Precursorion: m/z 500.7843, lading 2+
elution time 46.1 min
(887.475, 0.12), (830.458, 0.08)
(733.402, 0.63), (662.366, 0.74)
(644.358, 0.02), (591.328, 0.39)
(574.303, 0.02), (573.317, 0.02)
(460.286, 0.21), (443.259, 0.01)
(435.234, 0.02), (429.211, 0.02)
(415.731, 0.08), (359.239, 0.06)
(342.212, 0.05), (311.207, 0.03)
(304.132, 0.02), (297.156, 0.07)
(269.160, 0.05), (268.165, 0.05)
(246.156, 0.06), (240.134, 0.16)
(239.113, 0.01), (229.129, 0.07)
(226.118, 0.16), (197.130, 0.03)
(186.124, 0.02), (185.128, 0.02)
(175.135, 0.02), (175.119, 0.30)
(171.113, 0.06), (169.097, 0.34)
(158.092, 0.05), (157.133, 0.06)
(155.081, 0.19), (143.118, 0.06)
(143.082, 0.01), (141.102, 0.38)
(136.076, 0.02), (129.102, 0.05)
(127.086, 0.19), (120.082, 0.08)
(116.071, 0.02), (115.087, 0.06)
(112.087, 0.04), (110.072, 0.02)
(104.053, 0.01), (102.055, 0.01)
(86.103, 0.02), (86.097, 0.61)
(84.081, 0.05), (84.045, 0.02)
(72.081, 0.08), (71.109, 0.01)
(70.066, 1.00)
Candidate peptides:
- LGPAAMTLAR (fair)
- IGPAAMTLAR (speculative)
Mass alone cannot separate the I and L versions.
Peak annotations (best match):
(887.475, 0.12) <y9>, (830.458, 0.08) <y8>
(733.402, 0.63) <y7>, (662.366, 0.74) <y6>
(644.358, 0.02) <y6-H2O>, (591.328, 0.39) <y5>
(574.303, 0.02) <y5-NH3>, (573.317, 0.02) <y5-H2O>
(460.286, 0.21) <y4>, (443.259, 0.01) <y4-NH3>
(435.234, 0.02) <y9-H2O++>, (429.211, 0.02) <none>
(415.731, 0.08) <y8++>, (359.239, 0.06) <y3>
(342.212, 0.05) <y3-NH3>, (311.207, 0.03) <none>
(304.132, 0.02) <internal AMT>, (297.156, 0.07) <internal GPAA>
(269.160, 0.05) <none>, (268.165, 0.05) <b3>
(246.156, 0.06) <y2>, (240.134, 0.16) <internal PAA>
(239.113, 0.01) <none>, (229.129, 0.07) <y2-NH3>
(226.118, 0.16) <internal GPA>, (197.130, 0.03) <none>
(186.124, 0.02) <none>, (185.128, 0.02) <internal LA>
(175.135, 0.02) <none>, (175.119, 0.30) <y1>
(171.113, 0.06) <b2>, (169.097, 0.34) <internal PA>
(158.092, 0.05) <y1-NH3>, (157.133, 0.06) <internal LA-CO>
(155.081, 0.19) <internal GP>, (143.118, 0.06) <a2>
(143.082, 0.01) <internal AA>, (141.102, 0.38) <internal PA-CO>
(136.076, 0.02) <none>, (129.102, 0.05) <none>
(127.086, 0.19) <internal GP-CO>, (120.082, 0.08) <none>
(116.071, 0.02) <none>, (115.087, 0.06) <internal AA-CO>
(112.087, 0.04) <Imm-R-NH3>, (110.072, 0.02) <none>
(104.053, 0.01) <Imm-M>, (102.055, 0.01) <none>
(86.103, 0.02) <none>, (86.097, 0.61) <Imm-L/I>
(84.081, 0.05) <none>, (84.045, 0.02) <none>
(72.081, 0.08) <none>, (71.109, 0.01) <none>
(70.066, 1.00) <Imm-P>

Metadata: Taxon: Hyphomicrobium sp. MC8b. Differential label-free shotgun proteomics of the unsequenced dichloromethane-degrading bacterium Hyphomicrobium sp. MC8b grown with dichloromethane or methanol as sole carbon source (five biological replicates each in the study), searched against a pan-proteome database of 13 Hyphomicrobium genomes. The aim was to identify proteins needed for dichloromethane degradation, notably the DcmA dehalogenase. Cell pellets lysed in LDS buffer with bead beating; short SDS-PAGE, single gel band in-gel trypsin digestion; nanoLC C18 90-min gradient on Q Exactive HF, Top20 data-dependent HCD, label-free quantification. The sample: strain: MC8b; material: cells; medium: mineral minimal medium; time: exponential phase; genome: PRJEB40967. The digest was prepared with trypsin. Instrument for these spectra: Q Exactive HF.